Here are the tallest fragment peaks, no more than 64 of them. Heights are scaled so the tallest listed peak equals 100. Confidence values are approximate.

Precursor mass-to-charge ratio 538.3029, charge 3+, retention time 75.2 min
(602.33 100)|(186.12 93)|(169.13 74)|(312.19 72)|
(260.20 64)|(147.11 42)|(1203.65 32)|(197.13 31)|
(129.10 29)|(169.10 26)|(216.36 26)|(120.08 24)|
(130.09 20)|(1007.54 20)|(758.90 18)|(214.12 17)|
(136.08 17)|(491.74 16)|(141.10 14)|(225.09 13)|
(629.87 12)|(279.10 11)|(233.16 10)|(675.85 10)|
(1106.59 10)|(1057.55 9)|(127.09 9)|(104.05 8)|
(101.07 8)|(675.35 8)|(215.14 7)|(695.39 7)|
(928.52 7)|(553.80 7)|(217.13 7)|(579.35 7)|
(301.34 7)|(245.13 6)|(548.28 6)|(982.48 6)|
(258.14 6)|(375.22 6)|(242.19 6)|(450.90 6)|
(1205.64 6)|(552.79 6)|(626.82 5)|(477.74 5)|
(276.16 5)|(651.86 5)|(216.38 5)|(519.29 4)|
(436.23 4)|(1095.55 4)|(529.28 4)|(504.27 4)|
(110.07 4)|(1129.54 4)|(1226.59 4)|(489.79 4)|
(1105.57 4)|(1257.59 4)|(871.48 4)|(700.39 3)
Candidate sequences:
1. NVPVPVYCRPLVEK (confident, 99%)
Modifications: none
Molecular formula: C74H121N19O19S
Mass error: +3.8 ppm
Bond coverage: 8 of 13
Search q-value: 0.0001
Species: Mus musculus
Neutral mass: 1611.887 Da
Fragment annotation:
129.10  y1-H2O+
130.09  y1-NH3+
136.08  Imm-Y
147.11  y1+
186.12  a2+
214.12  b2+
258.14  y2-H2O+
276.16  y2+
375.22  y3+
504.27  y8++
553.80  y9++
602.33  y10++
651.86  y11++
700.39  y12++
1007.54  y8+
1106.59  y9+
1203.65  y10+

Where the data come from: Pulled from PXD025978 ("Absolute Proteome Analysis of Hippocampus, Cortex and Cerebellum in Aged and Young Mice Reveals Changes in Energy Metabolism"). Organism: Mus musculus. Brain regions lysed in SDS; MED FASP digestion with LysC then trypsin without cysteine alkylation; LC-MS/MS on Q Exactive HF; MaxQuant analysis with total protein approach quantification. The sample: strain: C57BL/10J; extract: SDS lysate, MED FASP LysC and trypsin digest. Protease for the digest: trypsin. How were the spectra acquired? On Q Exactive HF, using HCD.